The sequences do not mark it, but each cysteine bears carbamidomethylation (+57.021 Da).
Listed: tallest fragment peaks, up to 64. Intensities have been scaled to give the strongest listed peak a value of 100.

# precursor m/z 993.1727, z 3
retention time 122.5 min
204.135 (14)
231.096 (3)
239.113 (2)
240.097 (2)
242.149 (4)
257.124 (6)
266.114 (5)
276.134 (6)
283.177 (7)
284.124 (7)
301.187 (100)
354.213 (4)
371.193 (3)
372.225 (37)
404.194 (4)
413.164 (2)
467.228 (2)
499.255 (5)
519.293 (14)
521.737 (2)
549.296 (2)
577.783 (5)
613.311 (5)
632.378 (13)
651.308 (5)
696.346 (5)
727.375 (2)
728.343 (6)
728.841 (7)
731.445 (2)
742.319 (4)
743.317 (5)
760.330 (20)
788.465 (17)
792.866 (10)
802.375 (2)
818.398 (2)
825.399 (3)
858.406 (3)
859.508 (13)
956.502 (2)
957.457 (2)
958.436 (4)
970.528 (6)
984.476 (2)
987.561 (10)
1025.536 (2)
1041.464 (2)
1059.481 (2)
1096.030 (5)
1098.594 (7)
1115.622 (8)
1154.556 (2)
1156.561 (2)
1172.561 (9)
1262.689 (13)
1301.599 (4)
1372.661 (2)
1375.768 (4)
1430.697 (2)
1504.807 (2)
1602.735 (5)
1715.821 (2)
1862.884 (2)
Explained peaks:
204.135 → y2 +GK
301.187 → y3 +P
372.225 → y4 +A
519.293 → y5 +F
632.378 → y6 +L
731.445 → y7 +V
788.465 → y8 +G
859.508 → y9 +A
987.561 → y10 +Q
1115.622 → y11 +Q
1262.689 → y12 +F
1375.768 → y13 +L
1504.807 → y14 +E
242.149 → b3 +AVA
371.193 → b4 +E
499.255 → b6 +GA
760.330 → b8 +NM(ox)
958.436 → b10 +PT
1059.481 → b11 +T
1172.561 → b12 +I
1301.599 → b13 +E
1372.661 → b14 +A
1602.735 → b16 +TE
1715.821 → b17 +L
1862.884 → b18 +F
283.177 → y3-H2O
354.213 → y4-H2O
970.528 → y10-NH3
1098.594 → y11-NH3
742.319 → b8-H2O
1041.464 → b11-H2O
1154.556 → b12-H2O
231.096 → int TE
257.124 → int QQ
276.134 → int FQ
404.194 → int FQQ
Top candidate: AVAEGANM(ox)PTTIEATELFQQAGVLFAPGK
Probability: 0.99
PTMs: oxidation on M8
Calculated mass: 2976.4903 Da
Error: +2.0 ppm
Explained intensity: 79%
From protein: NADP-specific glutamate dehydrogenase (gdhA, P00370)
Species: Escherichia coli
Stretches of unproven order: A1-A3, G5-A6, N7-M8, P9-T10, G28-K29

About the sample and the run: Organisms in this study: Escherichia coli and Bacillus subtilis subsp. subtilis 6051-HGW. Experimental condition: strain: K12; material: cells; medium: M9 minimal medium with glucose; treatment: glucose-2-13C labeling; dose: 0% 13C2 glucose (natural abundance). Digestion enzyme: trypsin. Fragmentation by HCD; spectra measured on Q Exactive Plus.